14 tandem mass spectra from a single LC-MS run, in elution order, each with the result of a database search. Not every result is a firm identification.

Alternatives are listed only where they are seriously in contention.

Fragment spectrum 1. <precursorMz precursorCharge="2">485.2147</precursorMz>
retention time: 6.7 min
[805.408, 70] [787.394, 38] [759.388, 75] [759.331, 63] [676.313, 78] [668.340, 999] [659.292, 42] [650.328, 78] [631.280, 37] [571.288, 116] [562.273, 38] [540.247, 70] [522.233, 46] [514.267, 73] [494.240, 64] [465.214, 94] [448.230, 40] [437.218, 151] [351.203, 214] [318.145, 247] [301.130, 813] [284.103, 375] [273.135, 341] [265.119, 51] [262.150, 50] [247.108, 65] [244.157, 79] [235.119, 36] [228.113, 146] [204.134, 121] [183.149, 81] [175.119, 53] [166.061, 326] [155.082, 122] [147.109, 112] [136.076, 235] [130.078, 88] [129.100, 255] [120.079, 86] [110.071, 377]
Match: EYNNWSR with an M+1 precursor
Reliability: 0.90
Chemical formula: C42H57N13O14
Monoisotopic mass: 967.4148 Da
Explained intensity: 9%
Order taken from the database: E1-Y2
Matched peaks:
[805.408, 70] [?] [787.394, 38] [?] [759.388, 75] [?] [759.331, 63] [?] [676.313, 78] [y5] [668.340, 999] [?] [659.292, 42] [y5-NH3] [650.328, 78] [?] [631.280, 37] [?] [571.288, 116] [?] [562.273, 38] [y4] [540.247, 70] [?] [522.233, 46] [?] [514.267, 73] [?] [494.240, 64] [?] [465.214, 94] [?] [448.230, 40] [y3] [437.218, 151] [?] [351.203, 214] [?] [318.145, 247] [?] [301.130, 813] [?] [284.103, 375] [?] [273.135, 341] [?] [265.119, 51] [a2] [262.150, 50] [y2] [247.108, 65] [?] [244.157, 79] [?] [235.119, 36] [?] [228.113, 146] [?] [204.134, 121] [?] [183.149, 81] [?] [175.119, 53] [y1] [166.061, 326] [?] [155.082, 122] [?] [147.109, 112] [?] [136.076, 235] [Imm-Y] [130.078, 88] [?] [129.100, 255] [?] [120.079, 86] [?] [110.071, 377] [?]

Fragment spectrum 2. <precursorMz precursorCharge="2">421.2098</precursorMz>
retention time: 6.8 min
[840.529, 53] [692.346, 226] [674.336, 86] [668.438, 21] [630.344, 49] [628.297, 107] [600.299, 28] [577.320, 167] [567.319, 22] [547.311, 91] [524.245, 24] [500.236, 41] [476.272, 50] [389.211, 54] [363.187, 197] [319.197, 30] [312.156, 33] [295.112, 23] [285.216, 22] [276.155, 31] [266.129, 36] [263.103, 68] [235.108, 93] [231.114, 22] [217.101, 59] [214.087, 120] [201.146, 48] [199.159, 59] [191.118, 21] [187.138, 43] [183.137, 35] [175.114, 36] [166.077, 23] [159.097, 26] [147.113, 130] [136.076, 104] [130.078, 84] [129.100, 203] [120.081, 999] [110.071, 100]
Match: YAMLSEK
Reliability: 0.90
Chemical formula: C37H60N8O12S
Monoisotopic mass: 840.4051 Da
Explained intensity: 17%
Order taken from the database: Y1-A2
Matched peaks:
[840.529, 53] [?] [692.346, 226] [?] [674.336, 86] [?] [668.438, 21] [?] [630.344, 49] [?] [628.297, 107] [?] [600.299, 28] [?] [577.320, 167] [?] [567.319, 22] [?] [547.311, 91] [?] [524.245, 24] [?] [500.236, 41] [?] [476.272, 50] [y4] [389.211, 54] [?] [363.187, 197] [y3] [319.197, 30] [?] [312.156, 33] [?] [295.112, 23] [?] [285.216, 22] [?] [276.155, 31] [y2] [266.129, 36] [?] [263.103, 68] [?] [235.108, 93] [b2] [231.114, 22] [?] [217.101, 59] [?] [214.087, 120] [?] [201.146, 48] [?] [199.159, 59] [?] [191.118, 21] [?] [187.138, 43] [?] [183.137, 35] [?] [175.114, 36] [?] [166.077, 23] [?] [159.097, 26] [?] [147.113, 130] [y1] [136.076, 104] [Imm-Y] [130.078, 84] [?] [129.100, 203] [?] [120.081, 999] [?] [110.071, 100] [?]

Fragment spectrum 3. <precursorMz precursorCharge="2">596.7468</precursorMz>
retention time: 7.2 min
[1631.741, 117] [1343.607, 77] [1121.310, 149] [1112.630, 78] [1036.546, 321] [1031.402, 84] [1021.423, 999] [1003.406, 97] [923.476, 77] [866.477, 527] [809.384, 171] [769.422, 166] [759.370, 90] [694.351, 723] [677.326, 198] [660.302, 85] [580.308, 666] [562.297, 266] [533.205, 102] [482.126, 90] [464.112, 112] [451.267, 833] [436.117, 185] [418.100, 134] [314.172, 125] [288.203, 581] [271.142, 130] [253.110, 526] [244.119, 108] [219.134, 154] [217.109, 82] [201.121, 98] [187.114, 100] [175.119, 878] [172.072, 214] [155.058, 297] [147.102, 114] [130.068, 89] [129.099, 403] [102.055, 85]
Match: unknown

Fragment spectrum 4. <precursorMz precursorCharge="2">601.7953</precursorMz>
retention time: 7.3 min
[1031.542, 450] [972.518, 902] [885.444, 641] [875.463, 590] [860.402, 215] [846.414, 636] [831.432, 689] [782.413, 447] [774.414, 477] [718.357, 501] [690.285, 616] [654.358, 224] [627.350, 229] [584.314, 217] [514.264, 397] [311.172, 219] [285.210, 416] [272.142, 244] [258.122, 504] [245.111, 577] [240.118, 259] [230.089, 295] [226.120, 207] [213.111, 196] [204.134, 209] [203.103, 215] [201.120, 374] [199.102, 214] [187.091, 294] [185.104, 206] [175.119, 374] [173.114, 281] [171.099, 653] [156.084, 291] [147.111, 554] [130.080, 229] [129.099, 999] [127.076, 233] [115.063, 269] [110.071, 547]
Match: GGDPTFIHTEK with an M+1 precursor
Reliability: 0.99
Chemical formula: C53H80N14O18
Monoisotopic mass: 1200.5775 Da
Explained intensity: 23%
Order taken from the database: G1-D3, H8-E10
Matched peaks:
[1031.542, 450] [?] [972.518, 902] [y8] [885.444, 641] [?] [875.463, 590] [y7] [860.402, 215] [?] [846.414, 636] [?] [831.432, 689] [?] [782.413, 447] [?] [774.414, 477] [y6] [718.357, 501] [?] [690.285, 616] [?] [654.358, 224] [?] [627.350, 229] [y5] [584.314, 217] [?] [514.264, 397] [y4] [311.172, 219] [?] [285.210, 416] [?] [272.142, 244] [?] [258.122, 504] [?] [245.111, 577] [?] [240.118, 259] [?] [230.089, 295] [?] [226.120, 207] [?] [213.111, 196] [?] [204.134, 209] [?] [203.103, 215] [?] [201.120, 374] [?] [199.102, 214] [?] [187.091, 294] [?] [185.104, 206] [?] [175.119, 374] [?] [173.114, 281] [?] [171.099, 653] [?] [156.084, 291] [?] [147.111, 554] [y1] [130.080, 229] [?] [129.099, 999] [?] [127.076, 233] [?] [115.063, 269] [?] [110.071, 547] [Imm-H]

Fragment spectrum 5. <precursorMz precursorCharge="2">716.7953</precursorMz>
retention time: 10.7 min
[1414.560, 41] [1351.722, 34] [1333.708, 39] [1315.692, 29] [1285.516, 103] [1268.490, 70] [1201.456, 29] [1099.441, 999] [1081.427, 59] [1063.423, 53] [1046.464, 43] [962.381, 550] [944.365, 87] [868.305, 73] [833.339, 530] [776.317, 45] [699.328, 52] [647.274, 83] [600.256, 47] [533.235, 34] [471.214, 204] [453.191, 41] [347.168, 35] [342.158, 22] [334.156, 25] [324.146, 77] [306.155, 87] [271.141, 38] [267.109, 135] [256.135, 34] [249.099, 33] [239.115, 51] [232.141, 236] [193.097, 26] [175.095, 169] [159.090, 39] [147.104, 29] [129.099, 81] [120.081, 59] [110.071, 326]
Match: FWHEGENGEDGR
Reliability: 0.99
Chemical formula: C61H81N19O22
Monoisotopic mass: 1431.5804 Da
Explained intensity: 82%
Order taken from the database: G8-E9, G11-R12
Matched peaks:
[1414.560, 41] [?] [1351.722, 34] [?] [1333.708, 39] [?] [1315.692, 29] [?] [1285.516, 103] [y11] [1268.490, 70] [y11-NH3] [1201.456, 29] [b10] [1099.441, 999] [y10] [1081.427, 59] [y10-H2O] [1063.423, 53] [?] [1046.464, 43] [?] [962.381, 550] [y9] [944.365, 87] [y9-H2O] [868.305, 73] [?] [833.339, 530] [y8] [776.317, 45] [y7] [699.328, 52] [?] [647.274, 83] [y6] [600.256, 47] [b4] [533.235, 34] [y5] [471.214, 204] [b3] [453.191, 41] [internal-WHE] [347.168, 35] [y3] [342.158, 22] [?] [334.156, 25] [b2] [324.146, 77] [internal-WH] [306.155, 87] [?] [271.141, 38] [?] [267.109, 135] [internal-HE] [256.135, 34] [?] [249.099, 33] [internal-HE-H2O] [239.115, 51] [internal-HE-CO] [232.141, 236] [y2] [193.097, 26] [?] [175.095, 169] [?] [159.090, 39] [Imm-W] [147.104, 29] [?] [129.099, 81] [?] [120.081, 59] [Imm-F] [110.071, 326] [Imm-H]

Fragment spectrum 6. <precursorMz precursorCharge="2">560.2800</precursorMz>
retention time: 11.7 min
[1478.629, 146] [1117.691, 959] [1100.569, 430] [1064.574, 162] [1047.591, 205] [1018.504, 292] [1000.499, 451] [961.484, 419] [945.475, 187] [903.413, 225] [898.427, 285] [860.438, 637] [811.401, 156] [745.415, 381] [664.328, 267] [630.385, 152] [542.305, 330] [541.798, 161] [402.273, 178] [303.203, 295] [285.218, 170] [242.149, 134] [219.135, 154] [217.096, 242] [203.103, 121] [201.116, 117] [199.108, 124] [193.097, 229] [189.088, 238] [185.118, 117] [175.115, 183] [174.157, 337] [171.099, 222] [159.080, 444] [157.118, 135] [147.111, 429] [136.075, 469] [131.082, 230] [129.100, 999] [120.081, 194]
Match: TGTDDDIVGVK
Reliability: 0.99
Chemical formula: C46H78N12O20
Monoisotopic mass: 1118.5455 Da
Explained intensity: 34%
Order taken from the database: D6-I7, G9-V10
Matched peaks:
[1478.629, 146] [?] [1117.691, 959] [?] [1100.569, 430] [?] [1064.574, 162] [?] [1047.591, 205] [?] [1018.504, 292] [y10] [1000.499, 451] [y10-H2O] [961.484, 419] [y9] [945.475, 187] [?] [903.413, 225] [?] [898.427, 285] [?] [860.438, 637] [y8] [811.401, 156] [?] [745.415, 381] [y7] [664.328, 267] [?] [630.385, 152] [y6] [542.305, 330] [?] [541.798, 161] [?] [402.273, 178] [y4] [303.203, 295] [y3] [285.218, 170] [?] [242.149, 134] [?] [219.135, 154] [?] [217.096, 242] [?] [203.103, 121] [?] [201.116, 117] [?] [199.108, 124] [?] [193.097, 229] [?] [189.088, 238] [?] [185.118, 117] [?] [175.115, 183] [?] [174.157, 337] [?] [171.099, 222] [?] [159.080, 444] [b2] [157.118, 135] [?] [147.111, 429] [y1] [136.075, 469] [?] [131.082, 230] [a2] [129.100, 999] [?] [120.081, 194] [?]

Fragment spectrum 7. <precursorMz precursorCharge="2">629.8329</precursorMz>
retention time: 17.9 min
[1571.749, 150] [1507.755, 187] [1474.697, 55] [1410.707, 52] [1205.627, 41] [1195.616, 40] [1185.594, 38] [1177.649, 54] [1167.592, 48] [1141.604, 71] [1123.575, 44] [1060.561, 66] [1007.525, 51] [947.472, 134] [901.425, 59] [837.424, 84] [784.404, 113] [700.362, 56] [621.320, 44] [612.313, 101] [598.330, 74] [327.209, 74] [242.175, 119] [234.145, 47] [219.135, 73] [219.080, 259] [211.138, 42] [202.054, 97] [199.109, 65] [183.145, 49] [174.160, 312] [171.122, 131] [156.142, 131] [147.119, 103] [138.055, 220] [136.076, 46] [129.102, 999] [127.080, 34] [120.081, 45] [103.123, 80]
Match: TPLYWGHAVSK
Reliability: 0.90
Chemical formula: C60H87N15O15
Monoisotopic mass: 1257.6506 Da
Explained intensity: 35%
Order taken from the database: T1-P2, G6-V9, S10-K11
Matched peaks:
[1571.749, 150] [?] [1507.755, 187] [?] [1474.697, 55] [?] [1410.707, 52] [?] [1205.627, 41] [?] [1195.616, 40] [?] [1185.594, 38] [?] [1177.649, 54] [?] [1167.592, 48] [?] [1141.604, 71] [?] [1123.575, 44] [?] [1060.561, 66] [y9] [1007.525, 51] [?] [947.472, 134] [y8] [901.425, 59] [?] [837.424, 84] [?] [784.404, 113] [y7] [700.362, 56] [?] [621.320, 44] [prec-NH3++] [612.313, 101] [?] [598.330, 74] [y6] [327.209, 74] [?] [242.175, 119] [?] [234.145, 47] [y2] [219.135, 73] [?] [219.080, 259] [?] [211.138, 42] [?] [202.054, 97] [?] [199.109, 65] [b2] [183.145, 49] [?] [174.160, 312] [?] [171.122, 131] [?] [156.142, 131] [?] [147.119, 103] [?] [138.055, 220] [?] [136.076, 46] [Imm-Y] [129.102, 999] [y1-H2O] [127.080, 34] [?] [120.081, 45] [?] [103.123, 80] [?]

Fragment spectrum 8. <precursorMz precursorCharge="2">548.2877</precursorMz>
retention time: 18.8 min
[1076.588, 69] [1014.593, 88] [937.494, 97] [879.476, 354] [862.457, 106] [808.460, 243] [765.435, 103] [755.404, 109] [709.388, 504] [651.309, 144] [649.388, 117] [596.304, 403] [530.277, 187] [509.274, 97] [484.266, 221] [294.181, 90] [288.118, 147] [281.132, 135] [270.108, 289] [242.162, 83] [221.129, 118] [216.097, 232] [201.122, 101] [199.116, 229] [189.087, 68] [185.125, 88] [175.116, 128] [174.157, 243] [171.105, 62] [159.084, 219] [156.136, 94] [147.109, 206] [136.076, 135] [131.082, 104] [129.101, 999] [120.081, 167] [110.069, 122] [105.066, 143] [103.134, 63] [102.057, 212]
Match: ASEVLSTNFK
Reliability: 0.99
Chemical formula: C48H78N12O17
Monoisotopic mass: 1094.5608 Da
Explained intensity: 43%
Order taken from the database: A1-S2, T7-N8, F9-K10
Matched peaks:
[1076.588, 69] [?] [1014.593, 88] [?] [937.494, 97] [y8] [879.476, 354] [?] [862.457, 106] [?] [808.460, 243] [y7] [765.435, 103] [?] [755.404, 109] [?] [709.388, 504] [y6] [651.309, 144] [?] [649.388, 117] [?] [596.304, 403] [y5] [530.277, 187] [?] [509.274, 97] [y4] [484.266, 221] [?] [294.181, 90] [y2] [288.118, 147] [b3] [281.132, 135] [?] [270.108, 289] [b3-H2O] [242.162, 83] [?] [221.129, 118] [?] [216.097, 232] [?] [201.122, 101] [?] [199.116, 229] [?] [189.087, 68] [?] [185.125, 88] [?] [175.116, 128] [?] [174.157, 243] [?] [171.105, 62] [?] [159.084, 219] [?] [156.136, 94] [?] [147.109, 206] [?] [136.076, 135] [?] [131.082, 104] [a2] [129.101, 999] [y1-H2O] [120.081, 167] [Imm-F] [110.069, 122] [?] [105.066, 143] [?] [103.134, 63] [?] [102.057, 212] [?]

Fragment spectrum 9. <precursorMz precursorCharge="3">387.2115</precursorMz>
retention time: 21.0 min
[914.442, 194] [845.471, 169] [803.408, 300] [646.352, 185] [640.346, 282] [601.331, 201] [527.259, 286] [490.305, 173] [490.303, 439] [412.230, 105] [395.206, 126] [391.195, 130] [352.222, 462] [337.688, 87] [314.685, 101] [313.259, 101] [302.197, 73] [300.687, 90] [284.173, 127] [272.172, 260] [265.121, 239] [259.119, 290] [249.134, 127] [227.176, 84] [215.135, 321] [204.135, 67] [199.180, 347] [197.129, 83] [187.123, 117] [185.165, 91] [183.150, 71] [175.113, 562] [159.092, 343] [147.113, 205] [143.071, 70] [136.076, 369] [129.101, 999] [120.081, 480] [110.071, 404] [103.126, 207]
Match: LLEYLDQHK with an M+1 precursor
Reliability: 0.99
Chemical formula: C53H83N13O16
Monoisotopic mass: 1157.6081 Da
Explained intensity: 41%
Order taken from the database: none
Matched peaks:
[914.442, 194] [y7-H2O] [845.471, 169] [?] [803.408, 300] [y6] [646.352, 185] [?] [640.346, 282] [y5] [601.331, 201] [?] [527.259, 286] [y4] [490.305, 173] [?] [490.303, 439] [?] [412.230, 105] [y3] [395.206, 126] [y3-NH3] [391.195, 130] [?] [352.222, 462] [?] [337.688, 87] [?] [314.685, 101] [?] [313.259, 101] [?] [302.197, 73] [?] [300.687, 90] [?] [284.173, 127] [y2] [272.172, 260] [?] [265.121, 239] [?] [259.119, 290] [?] [249.134, 127] [?] [227.176, 84] [b2] [215.135, 321] [?] [204.135, 67] [?] [199.180, 347] [a2] [197.129, 83] [?] [187.123, 117] [?] [185.165, 91] [?] [183.150, 71] [?] [175.113, 562] [?] [159.092, 343] [?] [147.113, 205] [y1] [143.071, 70] [?] [136.076, 369] [Imm-Y] [129.101, 999] [y1-H2O] [120.081, 480] [?] [110.071, 404] [Imm-H] [103.126, 207] [?]

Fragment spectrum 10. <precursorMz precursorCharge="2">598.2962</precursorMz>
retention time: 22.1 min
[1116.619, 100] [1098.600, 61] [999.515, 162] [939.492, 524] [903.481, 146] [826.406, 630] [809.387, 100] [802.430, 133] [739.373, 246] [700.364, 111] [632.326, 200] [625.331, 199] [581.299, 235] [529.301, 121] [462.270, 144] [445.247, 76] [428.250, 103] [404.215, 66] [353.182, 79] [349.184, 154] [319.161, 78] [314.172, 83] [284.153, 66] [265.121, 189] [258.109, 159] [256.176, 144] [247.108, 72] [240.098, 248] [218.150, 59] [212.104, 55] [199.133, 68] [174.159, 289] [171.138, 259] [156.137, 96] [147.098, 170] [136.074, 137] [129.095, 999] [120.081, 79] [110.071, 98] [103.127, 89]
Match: EYTGILDGEAK
Reliability: 0.90
Chemical formula: C52H82N12O20
Monoisotopic mass: 1194.5768 Da
Explained intensity: 13%
Order taken from the database: E1-Y2, G4-I5, L6-D7, G8-E9, A10-K11
Matched peaks:
[1116.619, 100] [?] [1098.600, 61] [?] [999.515, 162] [?] [939.492, 524] [?] [903.481, 146] [y9] [826.406, 630] [?] [809.387, 100] [?] [802.430, 133] [y8] [739.373, 246] [?] [700.364, 111] [?] [632.326, 200] [y6] [625.331, 199] [?] [581.299, 235] [?] [529.301, 121] [?] [462.270, 144] [?] [445.247, 76] [?] [428.250, 103] [?] [404.215, 66] [y4] [353.182, 79] [?] [349.184, 154] [?] [319.161, 78] [?] [314.172, 83] [?] [284.153, 66] [?] [265.121, 189] [a2] [258.109, 159] [?] [256.176, 144] [?] [247.108, 72] [?] [240.098, 248] [?] [218.150, 59] [y2] [212.104, 55] [?] [199.133, 68] [?] [174.159, 289] [?] [171.138, 259] [?] [156.137, 96] [?] [147.098, 170] [?] [136.074, 137] [Imm-Y] [129.095, 999] [?] [120.081, 79] [?] [110.071, 98] [?] [103.127, 89] [?]

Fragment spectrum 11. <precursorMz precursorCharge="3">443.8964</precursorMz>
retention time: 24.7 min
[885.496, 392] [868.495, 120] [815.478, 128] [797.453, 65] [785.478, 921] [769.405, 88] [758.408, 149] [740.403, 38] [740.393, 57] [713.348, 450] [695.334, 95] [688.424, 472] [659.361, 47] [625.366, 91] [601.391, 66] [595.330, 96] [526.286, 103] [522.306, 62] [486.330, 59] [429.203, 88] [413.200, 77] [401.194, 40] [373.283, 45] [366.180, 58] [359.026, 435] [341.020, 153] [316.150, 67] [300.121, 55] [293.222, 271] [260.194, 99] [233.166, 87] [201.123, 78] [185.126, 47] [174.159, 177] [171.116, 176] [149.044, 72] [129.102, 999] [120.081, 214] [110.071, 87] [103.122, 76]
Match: DLDITISYNFK with an M+1 precursor
Reliability: 0.30
Other possibilities: PESGTVSDAPQLK with an M+1 precursor (prob. 0.10)
Matched peaks (best match):
[885.496, 392] [?] [868.495, 120] [?] [815.478, 128] [?] [797.453, 65] [?] [785.478, 921] [?] [769.405, 88] [?] [758.408, 149] [b7] [740.403, 38] [?] [740.393, 57] [b7-H2O] [713.348, 450] [?] [695.334, 95] [?] [688.424, 472] [?] [659.361, 47] [?] [625.366, 91] [?] [601.391, 66] [?] [595.330, 96] [?] [526.286, 103] [?] [522.306, 62] [?] [486.330, 59] [?] [429.203, 88] [?] [413.200, 77] [?] [401.194, 40] [?] [373.283, 45] [?] [366.180, 58] [?] [359.026, 435] [?] [341.020, 153] [?] [316.150, 67] [a3] [300.121, 55] [?] [293.222, 271] [?] [260.194, 99] [?] [233.166, 87] [?] [201.123, 78] [a2] [185.126, 47] [?] [174.159, 177] [?] [171.116, 176] [?] [149.044, 72] [?] [129.102, 999] [y1-H2O] [120.081, 214] [Imm-F] [110.071, 87] [?] [103.122, 76] [?]

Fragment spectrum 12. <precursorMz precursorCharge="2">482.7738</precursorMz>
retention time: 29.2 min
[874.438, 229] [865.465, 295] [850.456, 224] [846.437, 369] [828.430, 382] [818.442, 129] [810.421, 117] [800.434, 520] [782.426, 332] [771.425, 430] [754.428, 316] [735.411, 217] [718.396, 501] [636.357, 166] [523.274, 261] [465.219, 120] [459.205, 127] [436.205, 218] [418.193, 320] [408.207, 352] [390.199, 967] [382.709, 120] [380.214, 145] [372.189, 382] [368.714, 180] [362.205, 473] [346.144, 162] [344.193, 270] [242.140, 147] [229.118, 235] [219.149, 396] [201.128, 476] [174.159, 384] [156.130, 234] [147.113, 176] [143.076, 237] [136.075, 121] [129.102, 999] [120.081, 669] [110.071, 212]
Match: LDVFSRAR with an M+1 precursor
Reliability: 0.70
Matched peaks:
[874.438, 229] [?] [865.465, 295] [?] [850.456, 224] [y7] [846.437, 369] [?] [828.430, 382] [?] [818.442, 129] [?] [810.421, 117] [?] [800.434, 520] [?] [782.426, 332] [?] [771.425, 430] [b7-H2O] [754.428, 316] [?] [735.411, 217] [?] [718.396, 501] [b6] [636.357, 166] [y5] [523.274, 261] [?] [465.219, 120] [?] [459.205, 127] [?] [436.205, 218] [?] [418.193, 320] [?] [408.207, 352] [?] [390.199, 967] [?] [382.709, 120] [?] [380.214, 145] [?] [372.189, 382] [?] [368.714, 180] [?] [362.205, 473] [?] [346.144, 162] [?] [344.193, 270] [?] [242.140, 147] [?] [229.118, 235] [b2] [219.149, 396] [?] [201.128, 476] [?] [174.159, 384] [?] [156.130, 234] [?] [147.113, 176] [?] [143.076, 237] [?] [136.075, 121] [?] [129.102, 999] [?] [120.081, 669] [Imm-F] [110.071, 212] [?]

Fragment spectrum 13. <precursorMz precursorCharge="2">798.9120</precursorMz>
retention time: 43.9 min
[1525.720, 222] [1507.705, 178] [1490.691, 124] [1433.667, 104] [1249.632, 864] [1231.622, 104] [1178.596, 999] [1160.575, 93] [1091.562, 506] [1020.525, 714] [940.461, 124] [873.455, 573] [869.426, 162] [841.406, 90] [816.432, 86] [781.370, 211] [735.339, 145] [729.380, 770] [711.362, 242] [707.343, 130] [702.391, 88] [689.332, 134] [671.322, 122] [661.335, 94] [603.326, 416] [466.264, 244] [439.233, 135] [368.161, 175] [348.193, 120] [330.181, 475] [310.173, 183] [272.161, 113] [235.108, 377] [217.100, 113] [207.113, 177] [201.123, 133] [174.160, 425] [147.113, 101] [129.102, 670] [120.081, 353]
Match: FSIASAFGNVHGVYK
Reliability: 0.99
Chemical formula: C75H109N19O20
Monoisotopic mass: 1595.8096 Da
Explained intensity: 69%
Order taken from the database: F1-S2, G12-V13
Matched peaks:
[1525.720, 222] [?] [1507.705, 178] [?] [1490.691, 124] [?] [1433.667, 104] [b14-NH3] [1249.632, 864] [y12] [1231.622, 104] [y12-H2O] [1178.596, 999] [y11] [1160.575, 93] [y11-H2O] [1091.562, 506] [y10] [1020.525, 714] [y9] [940.461, 124] [?] [873.455, 573] [y8] [869.426, 162] [?] [841.406, 90] [?] [816.432, 86] [y7] [781.370, 211] [?] [735.339, 145] [?] [729.380, 770] [?] [711.362, 242] [?] [707.343, 130] [?] [702.391, 88] [y6] [689.332, 134] [?] [671.322, 122] [?] [661.335, 94] [?] [603.326, 416] [y5] [466.264, 244] [y4] [439.233, 135] [?] [368.161, 175] [?] [348.193, 120] [b3] [330.181, 475] [b3-H2O] [310.173, 183] [y2] [272.161, 113] [internal-SIA] [235.108, 377] [b2] [217.100, 113] [b2-H2O] [207.113, 177] [a2] [201.123, 133] [internal-SI] [174.160, 425] [?] [147.113, 101] [y1] [129.102, 670] [y1-H2O] [120.081, 353] [Imm-F]

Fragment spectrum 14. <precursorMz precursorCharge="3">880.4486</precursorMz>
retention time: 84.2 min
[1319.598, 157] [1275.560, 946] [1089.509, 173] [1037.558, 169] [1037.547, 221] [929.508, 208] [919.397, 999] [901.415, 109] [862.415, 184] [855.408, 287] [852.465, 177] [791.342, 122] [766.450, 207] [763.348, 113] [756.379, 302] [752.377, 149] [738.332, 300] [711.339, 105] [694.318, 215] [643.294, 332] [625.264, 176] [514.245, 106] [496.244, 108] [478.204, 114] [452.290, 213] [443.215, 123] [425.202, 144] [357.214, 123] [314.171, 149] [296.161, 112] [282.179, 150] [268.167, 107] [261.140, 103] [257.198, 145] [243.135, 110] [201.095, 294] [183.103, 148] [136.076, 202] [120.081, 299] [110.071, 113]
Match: EAIEAEIPLAVAITEGIPQHDM[Oxidation]LY
Reliability: 0.75
Other possibilities: EAIEAEIPLAVAITEGIP[Oxidation]QHDMLY (prob. 0.10)
Matched peaks (best match):
[1319.598, 157] [y11] [1275.560, 946] [?] [1089.509, 173] [y9] [1037.558, 169] [?] [1037.547, 221] [b10] [929.508, 208] [?] [919.397, 999] [y7] [901.415, 109] [?] [862.415, 184] [?] [855.408, 287] [?] [852.465, 177] [?] [791.342, 122] [?] [766.450, 207] [?] [763.348, 113] [?] [756.379, 302] [b7] [752.377, 149] [?] [738.332, 300] [?] [711.339, 105] [?] [694.318, 215] [?] [643.294, 332] [b6] [625.264, 176] [?] [514.245, 106] [b5] [496.244, 108] [b5-H2O] [478.204, 114] [internal-PQHD] [452.290, 213] [internal-PLAVA] [443.215, 123] [b4] [425.202, 144] [b4-H2O] [357.214, 123] [?] [314.171, 149] [b3] [296.161, 112] [b3-H2O] [282.179, 150] [internal-PLA] [268.167, 107] [internal-GIP] [261.140, 103] [?] [257.198, 145] [?] [243.135, 110] [?] [201.095, 294] [?] [183.103, 148] [?] [136.076, 202] [Imm-Y] [120.081, 299] [?] [110.071, 113] [Imm-H]

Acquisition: The protein sample was treated with trypsin for digestion.